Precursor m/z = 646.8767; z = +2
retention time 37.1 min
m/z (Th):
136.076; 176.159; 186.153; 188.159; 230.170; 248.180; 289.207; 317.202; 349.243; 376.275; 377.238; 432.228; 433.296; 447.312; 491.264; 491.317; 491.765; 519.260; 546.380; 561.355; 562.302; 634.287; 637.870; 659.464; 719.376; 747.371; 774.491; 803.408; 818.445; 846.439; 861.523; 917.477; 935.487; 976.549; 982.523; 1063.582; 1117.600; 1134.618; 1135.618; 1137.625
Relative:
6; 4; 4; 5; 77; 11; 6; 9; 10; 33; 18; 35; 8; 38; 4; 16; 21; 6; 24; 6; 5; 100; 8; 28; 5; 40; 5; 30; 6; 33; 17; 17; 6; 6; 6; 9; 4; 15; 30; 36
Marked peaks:
y(1) +K[TMT6plex] 376.275
y(2) +A 447.312
y(3) +V 546.380
y(4) +I 659.464
y(5) +D 774.491
y(6) +S 861.523
y(7) +D 976.549
b(1) +[TMT6plex]-S 317.202
b(2) +D 432.228
b(3) +S 519.260
b(4) +D 634.287
b(5) +I 747.371
b(6) +V 846.439
b(7) +A 917.477
a(1) 289.207
a(3) 491.264
a(5) 719.376
a(6) 818.445
precursor-18^2 637.870
tag ion 230.170
Match: [TMT6plex]-SDSDIVAK[TMT6plex] [99%]
PTMs: a TMT 6/10/11-plex tag on the N-terminus and a TMT 6/10/11-plex tag on K8
Molecular formula: C50[13C]8H99N11[15N]2O19
Explained intensity: 66%
Measured neutral mass: 1291.739 Da

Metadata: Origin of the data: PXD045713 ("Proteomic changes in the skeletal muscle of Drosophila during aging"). The sample originates from Drosophila melanogaster. Proteins were subjected to digestion with trypsin. Instrument = Orbitrap Fusion; fragmentation = HCD.